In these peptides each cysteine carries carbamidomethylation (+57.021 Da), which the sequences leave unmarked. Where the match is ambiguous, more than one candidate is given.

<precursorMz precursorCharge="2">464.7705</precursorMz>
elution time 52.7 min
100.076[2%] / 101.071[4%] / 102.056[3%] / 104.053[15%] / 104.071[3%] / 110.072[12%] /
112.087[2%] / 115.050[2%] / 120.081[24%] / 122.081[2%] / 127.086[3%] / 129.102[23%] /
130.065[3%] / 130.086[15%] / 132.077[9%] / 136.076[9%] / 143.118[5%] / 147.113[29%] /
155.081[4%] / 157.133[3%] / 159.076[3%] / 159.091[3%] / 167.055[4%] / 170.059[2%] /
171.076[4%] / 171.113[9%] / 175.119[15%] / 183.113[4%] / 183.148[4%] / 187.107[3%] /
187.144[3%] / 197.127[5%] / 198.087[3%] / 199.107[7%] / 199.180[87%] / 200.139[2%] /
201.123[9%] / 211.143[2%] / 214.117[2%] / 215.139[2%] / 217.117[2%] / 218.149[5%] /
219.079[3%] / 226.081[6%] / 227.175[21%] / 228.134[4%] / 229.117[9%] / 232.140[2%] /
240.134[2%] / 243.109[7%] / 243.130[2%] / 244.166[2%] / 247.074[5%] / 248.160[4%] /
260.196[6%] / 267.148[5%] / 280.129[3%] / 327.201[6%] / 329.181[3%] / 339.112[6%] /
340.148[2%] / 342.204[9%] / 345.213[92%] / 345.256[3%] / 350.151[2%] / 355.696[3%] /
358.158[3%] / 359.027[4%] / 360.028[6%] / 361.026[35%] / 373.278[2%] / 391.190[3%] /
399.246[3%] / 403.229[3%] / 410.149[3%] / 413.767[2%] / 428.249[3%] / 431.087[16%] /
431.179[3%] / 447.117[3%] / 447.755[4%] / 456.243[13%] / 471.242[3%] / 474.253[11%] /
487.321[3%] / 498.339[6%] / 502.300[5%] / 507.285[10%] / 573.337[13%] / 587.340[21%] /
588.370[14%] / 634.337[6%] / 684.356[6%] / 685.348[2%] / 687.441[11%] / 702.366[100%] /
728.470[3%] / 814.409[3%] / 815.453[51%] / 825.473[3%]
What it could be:
- ILDIEPTK, confident
Molecular formula: C42H73N9O14
Monoisotopic mass: 927.5277 Da
Mass error: -1.3 ppm
Matched intensity: 56%
Protein match: fructose-bisphosphatase (AXG93_3882s1000, A0A176W1H0)
Peaks accounted for: 147.113 [y1]; 248.160 [y2]; 345.213 [y3]; 474.253 [y4]; 587.340 [y5]; 702.366 [y6]; 815.453 [y7]; 227.175 [b2]; 342.204 [b3]; 129.102 [y1-H2O]; 130.086 [y1-NH3]; 327.201 [y3-H2O]; 456.243 [y4-H2O]; 229.117 [y4-NH3(2+)]; 684.356 [y6-H2O]; 199.180 [a2]; 171.113 [internal PT-CO]; 199.107 [internal PT]; 340.148 [internal DIE-H2O]; 358.158 [internal DIE]; 471.242 [internal LDIE]; 102.056 [immonium E]

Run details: This one is from Marchantia polymorpha. Experimental condition: run type: fraction series; material: thallus with rhizoids; pooled conditions: Tak-1, Tak-2, Mpfer-1, Mpmri-1; extract: strong cation exchange fractionation; fraction: SCX fraction 6. The peptides result from digestion with trypsin. Acquisition: HCD on Q Exactive Plus.